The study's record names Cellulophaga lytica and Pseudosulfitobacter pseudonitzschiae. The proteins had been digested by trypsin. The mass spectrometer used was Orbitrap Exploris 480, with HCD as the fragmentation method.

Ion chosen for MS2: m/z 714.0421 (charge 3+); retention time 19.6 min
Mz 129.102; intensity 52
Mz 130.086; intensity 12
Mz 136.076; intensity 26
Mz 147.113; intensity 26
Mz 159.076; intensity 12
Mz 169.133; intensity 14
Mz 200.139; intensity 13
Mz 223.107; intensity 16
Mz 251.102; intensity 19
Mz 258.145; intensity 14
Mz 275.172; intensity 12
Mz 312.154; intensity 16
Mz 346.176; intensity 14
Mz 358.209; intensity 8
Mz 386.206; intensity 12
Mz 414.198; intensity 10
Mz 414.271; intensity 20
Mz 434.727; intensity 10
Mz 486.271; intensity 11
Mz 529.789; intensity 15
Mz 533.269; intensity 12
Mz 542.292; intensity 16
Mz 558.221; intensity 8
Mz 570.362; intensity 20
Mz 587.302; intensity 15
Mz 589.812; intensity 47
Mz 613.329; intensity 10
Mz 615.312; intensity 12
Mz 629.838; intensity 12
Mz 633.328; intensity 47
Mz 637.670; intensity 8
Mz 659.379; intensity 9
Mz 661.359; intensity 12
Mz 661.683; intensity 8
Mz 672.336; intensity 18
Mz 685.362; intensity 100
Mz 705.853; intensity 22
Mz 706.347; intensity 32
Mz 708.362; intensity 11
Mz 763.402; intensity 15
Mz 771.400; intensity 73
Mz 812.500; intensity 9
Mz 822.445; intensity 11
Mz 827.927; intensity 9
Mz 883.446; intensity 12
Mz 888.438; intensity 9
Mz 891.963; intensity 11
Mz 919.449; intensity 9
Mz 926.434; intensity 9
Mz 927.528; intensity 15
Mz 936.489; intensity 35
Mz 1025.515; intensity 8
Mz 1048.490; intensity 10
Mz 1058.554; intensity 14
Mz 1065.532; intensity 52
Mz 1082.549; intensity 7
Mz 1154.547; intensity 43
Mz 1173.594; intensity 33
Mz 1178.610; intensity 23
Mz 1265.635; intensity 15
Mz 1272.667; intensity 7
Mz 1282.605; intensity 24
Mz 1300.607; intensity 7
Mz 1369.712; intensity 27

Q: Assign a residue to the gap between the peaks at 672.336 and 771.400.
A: The two peaks differ by 99.064; this matches valine (V), residue mass 99.068.

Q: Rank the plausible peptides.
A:
1) SAAKQEGVPVDMDNKGVGPIK - secure

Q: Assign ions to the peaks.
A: 129.102 (y1-H2O); 130.086 (y1-NH3); 147.113 (y1); 159.076 (b2); 200.139 (internal-AK); 312.154 (internal-PVD); 358.209 (b4); 386.206 (b8²⁺); 414.198 (internal-QEGV); 414.271 (y4); 434.727 (b9²⁺); 486.271 (b5); 529.789 (y10²⁺); 533.269 (b11-NH3²⁺); 558.221 (internal-PVDMD); 570.362 (y6); 587.302 (y11²⁺); 615.312 (b6); 637.670 (y18³⁺); 672.336 (b7); 685.362 (y13²⁺); 708.362 (prec-NH3³⁺); 763.402 (y15²⁺); 771.400 (b8); 812.500 (y8); 827.927 (y16²⁺); 891.963 (y17²⁺); 927.528 (y9); 1058.554 (y10); 1065.532 (b11-NH3); 1082.549 (b11); 1173.594 (y11); 1272.667 (y12); 1369.712 (y13)
Looks chimeric with: YSIENYRVEQK, charge 2, m/z 714.86; its peaks: 251.102 (b2); 275.172 (y2); 822.445 (y6); 926.434 (b7); 936.489 (y7); 1154.547 (b9); 1178.610 (y9); 1282.605 (b10)